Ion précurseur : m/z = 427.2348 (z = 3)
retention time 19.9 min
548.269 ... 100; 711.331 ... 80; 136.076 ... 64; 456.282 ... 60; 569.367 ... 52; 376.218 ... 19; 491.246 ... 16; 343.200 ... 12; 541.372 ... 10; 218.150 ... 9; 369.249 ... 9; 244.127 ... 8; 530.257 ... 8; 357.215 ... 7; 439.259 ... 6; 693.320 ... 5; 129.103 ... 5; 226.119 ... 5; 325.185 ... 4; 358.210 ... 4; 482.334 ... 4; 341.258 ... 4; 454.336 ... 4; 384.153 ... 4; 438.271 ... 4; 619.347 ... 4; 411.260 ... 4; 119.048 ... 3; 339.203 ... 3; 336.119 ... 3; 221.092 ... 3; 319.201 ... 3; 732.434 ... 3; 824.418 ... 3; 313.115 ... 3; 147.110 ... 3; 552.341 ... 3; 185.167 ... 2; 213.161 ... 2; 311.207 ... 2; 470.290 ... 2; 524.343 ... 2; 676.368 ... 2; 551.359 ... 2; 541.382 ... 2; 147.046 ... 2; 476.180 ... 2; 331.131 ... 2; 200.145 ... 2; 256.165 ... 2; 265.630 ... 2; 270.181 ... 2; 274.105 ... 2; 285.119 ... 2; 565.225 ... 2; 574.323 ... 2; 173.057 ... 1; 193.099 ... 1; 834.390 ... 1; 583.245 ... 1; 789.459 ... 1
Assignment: DKVIIYGDGTAK (99%)
Elemental formula: C57H94N14O19
Precursor mass error: +0.5 ppm
Explained intensity: 88%
Backbone bonds with an ion: 9 of 11
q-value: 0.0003
Protein match: Isoflavone reductase-like protein (LOC101500862, A0A1S2Y8F1)
Location: 176-187
Measured neutral mass: 1278.683 Da
Stretches of unproven order: D1-K2, A11-K12
What each peak is: 548.27 (y6); 711.33 (y7); 136.08 (imm(Y)); 456.28 (b4); 569.37 (b5); 376.22 (y4); 491.25 (y5); 343.20 (b3); 541.37 (a5); 218.15 (y2); 244.13 (b2); 530.26 (y6-H2O); 439.26 (b4-NH3); 693.32 (y7-H2O); 129.10 (y1-H2O); 226.12 (b2-H2O); 325.19 (b3-H2O); 358.21 (y4-H2O); 341.26 (KVI internal); 454.34 (KVII internal); 438.27 (b4-H2O); 336.12 (YGD internal); 221.09 (YG internal); 319.20 (y3); 732.43 (b6); 824.42 (y8); 552.34 (b5-NH3); 185.17 (VI-CO internal); 213.16 (VI internal); 551.36 (b5-H2O); 265.63 (y6-H2O²⁺); 274.11 (DGT internal); 574.32 (y11-NH3²⁺); 173.06 (GD internal); 193.10 (YG-CO internal); 789.46 (b7)

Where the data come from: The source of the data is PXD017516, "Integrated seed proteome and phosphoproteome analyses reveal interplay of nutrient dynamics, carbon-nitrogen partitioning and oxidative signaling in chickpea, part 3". Biological source: Cicer arietinum. Proteolytic enzyme: trypsin. Instrument for these spectra: TripleTOF 6600.